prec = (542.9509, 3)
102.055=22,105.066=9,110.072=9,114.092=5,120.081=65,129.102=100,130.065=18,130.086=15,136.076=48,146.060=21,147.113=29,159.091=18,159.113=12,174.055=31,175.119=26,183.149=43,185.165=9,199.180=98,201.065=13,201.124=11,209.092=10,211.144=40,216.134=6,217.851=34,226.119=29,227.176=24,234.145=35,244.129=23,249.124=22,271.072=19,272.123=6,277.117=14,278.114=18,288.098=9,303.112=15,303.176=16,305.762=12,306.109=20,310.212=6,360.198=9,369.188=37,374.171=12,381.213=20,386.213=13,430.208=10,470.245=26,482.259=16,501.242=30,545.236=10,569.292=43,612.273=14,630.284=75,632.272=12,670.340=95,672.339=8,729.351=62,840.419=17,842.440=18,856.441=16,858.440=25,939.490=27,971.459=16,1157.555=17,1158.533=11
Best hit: ILEDDKGAFQLYSK (0.90)
Monoisotopic mass: 1625.8301 Da
Share of listed intensity explained: 29%
Fragment assignments:
E immonium: 102.055
F immonium: 120.081
y1-H2O: 129.102
y1-NH3: 130.086
Y immonium: 136.076
y1: 147.113
a2: 199.180
y2-H2O: 216.134
b2: 227.176
y2: 234.145
b8: 842.440

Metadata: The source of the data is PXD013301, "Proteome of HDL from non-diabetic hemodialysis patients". Organism of origin: Homo sapiens. Proteolysis was carried out with trypsin. Spectra from Q Exactive.